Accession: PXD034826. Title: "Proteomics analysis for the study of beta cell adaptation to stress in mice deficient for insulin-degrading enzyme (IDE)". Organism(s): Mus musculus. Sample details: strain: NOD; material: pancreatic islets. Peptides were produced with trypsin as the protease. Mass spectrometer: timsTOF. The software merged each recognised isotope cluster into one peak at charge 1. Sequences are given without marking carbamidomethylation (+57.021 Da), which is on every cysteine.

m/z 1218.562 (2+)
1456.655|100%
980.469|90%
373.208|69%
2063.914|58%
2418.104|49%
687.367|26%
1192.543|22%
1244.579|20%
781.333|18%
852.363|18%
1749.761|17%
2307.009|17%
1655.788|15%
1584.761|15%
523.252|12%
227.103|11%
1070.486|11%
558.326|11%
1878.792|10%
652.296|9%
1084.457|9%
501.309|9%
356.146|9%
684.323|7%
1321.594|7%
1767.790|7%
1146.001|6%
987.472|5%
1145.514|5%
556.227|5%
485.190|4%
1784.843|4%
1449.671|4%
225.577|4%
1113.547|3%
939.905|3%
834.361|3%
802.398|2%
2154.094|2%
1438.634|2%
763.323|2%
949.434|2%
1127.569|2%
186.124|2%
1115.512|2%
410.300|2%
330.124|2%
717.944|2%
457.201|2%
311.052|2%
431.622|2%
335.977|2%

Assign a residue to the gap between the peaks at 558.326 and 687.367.
A difference of 129.041 is observed; it matches glutamate (E), residue mass 129.043.

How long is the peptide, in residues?
Residues: 22.

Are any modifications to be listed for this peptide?
Yep: cyclisation to pyroglutamate on the N-terminus.

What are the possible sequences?
(pyro)-QGKPEEEAKPDEQGQDEGKPEK
ID confidence: confident, 99%

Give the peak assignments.
186.124 (int. GK), 227.103 (int. PE), 356.146 (int. PEE), 373.208 (y3), 485.190 (int. PEEE), 501.309 (y4), 523.252 (b5), 556.227 (int. PEEEA), 558.326 (y5), 652.296 (b6), 684.323 (int. PEEEAK), 687.367 (y6), 763.323 (b7-H2O), 781.333 (b7), 802.398 (y7), 834.361 (b8-H2O), 852.363 (b8), 939.905 (b17 2+), 980.469 (b9), 987.472 (y9), 1070.486 (y19 2+), 1145.514 (b21 2+), 1192.543 (b11), 1244.579 (y11), 1321.594 (b12), 1438.634 (y13-H2O), 1449.671 (b13), 1456.655 (y13), 1584.761 (y14), 1655.788 (y15), 1749.761 (b16), 1767.790 (y16-NH3), 1784.843 (y16), 1878.792 (b17), 2063.914 (b19)

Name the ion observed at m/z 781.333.
Ion b7 is the peak at m/z 781.333: the first 7 residues (QGKPEEE), charge 1+.

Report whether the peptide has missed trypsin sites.
Zero missed sites.